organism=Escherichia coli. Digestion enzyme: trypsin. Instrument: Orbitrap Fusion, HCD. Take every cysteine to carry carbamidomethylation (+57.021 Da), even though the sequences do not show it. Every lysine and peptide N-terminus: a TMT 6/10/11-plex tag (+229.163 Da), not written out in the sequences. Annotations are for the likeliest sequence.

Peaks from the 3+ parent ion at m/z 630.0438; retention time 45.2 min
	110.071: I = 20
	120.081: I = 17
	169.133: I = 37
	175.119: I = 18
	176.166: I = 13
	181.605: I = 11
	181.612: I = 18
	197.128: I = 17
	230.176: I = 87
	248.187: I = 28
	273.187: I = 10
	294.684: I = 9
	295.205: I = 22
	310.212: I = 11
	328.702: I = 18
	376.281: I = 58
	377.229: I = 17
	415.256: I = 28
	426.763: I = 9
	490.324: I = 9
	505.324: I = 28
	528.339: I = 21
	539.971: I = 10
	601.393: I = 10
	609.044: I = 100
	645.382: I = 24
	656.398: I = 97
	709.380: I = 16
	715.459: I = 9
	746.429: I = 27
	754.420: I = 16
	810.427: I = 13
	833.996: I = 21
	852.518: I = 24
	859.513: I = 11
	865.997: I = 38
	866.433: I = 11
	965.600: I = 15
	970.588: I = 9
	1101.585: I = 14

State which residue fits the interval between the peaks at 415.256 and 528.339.
The peaks are 113.083 apart, matching leucine or isoleucine (L/I) with residue mass 113.084.

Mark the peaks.
int. PVL: 310.21
y1: 376.28
b2: 415.26
y2: 505.32
b3: 528.34
y4-CH4SO: 645.38
b4: 656.40
y4: 709.38
y5-CH4SO: 746.43
y5: 810.43
b6: 852.52
y6-CH4SO: 859.51
b7: 965.60

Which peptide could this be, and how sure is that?
#1 ANLQPVLITGM[Oxidation]EK (99%)

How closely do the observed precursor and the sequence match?
Calculation gives m/z 630.0374, hence an error of +10.1 ppm.

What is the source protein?
Thioredoxin reductase (trxB, P0A9P5), residues 28 to 40.